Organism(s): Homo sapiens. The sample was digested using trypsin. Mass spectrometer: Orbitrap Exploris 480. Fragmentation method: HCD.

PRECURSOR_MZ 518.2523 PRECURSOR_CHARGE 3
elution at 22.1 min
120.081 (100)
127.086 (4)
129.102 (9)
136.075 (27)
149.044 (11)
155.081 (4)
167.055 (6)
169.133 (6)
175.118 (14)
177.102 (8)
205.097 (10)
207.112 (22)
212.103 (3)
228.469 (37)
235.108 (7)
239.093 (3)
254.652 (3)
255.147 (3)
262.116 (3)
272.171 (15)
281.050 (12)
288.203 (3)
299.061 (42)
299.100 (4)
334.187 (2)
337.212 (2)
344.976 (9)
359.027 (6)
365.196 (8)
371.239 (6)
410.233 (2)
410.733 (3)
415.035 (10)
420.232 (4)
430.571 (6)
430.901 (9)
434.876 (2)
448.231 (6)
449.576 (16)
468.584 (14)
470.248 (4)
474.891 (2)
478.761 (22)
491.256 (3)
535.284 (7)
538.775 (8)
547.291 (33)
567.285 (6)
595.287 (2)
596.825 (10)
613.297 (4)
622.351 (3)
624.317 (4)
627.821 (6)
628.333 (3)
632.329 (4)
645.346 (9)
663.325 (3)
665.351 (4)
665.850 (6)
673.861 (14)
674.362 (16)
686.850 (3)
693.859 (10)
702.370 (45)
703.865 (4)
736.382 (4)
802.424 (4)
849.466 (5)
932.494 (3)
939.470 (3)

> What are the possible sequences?
AYANHM[+15.9949]INNHVPR [firm]

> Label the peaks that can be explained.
{"imm Y": 136.075, "y1": 175.118, "a2": 207.112, "b2": 235.108, "y4^2+": 254.652, "y2-17": 255.147, "y2": 272.171, "y3": 371.239, "y9-64^2+": 535.284, "y9^2+": 567.285, "y6": 736.382, "y7": 849.466}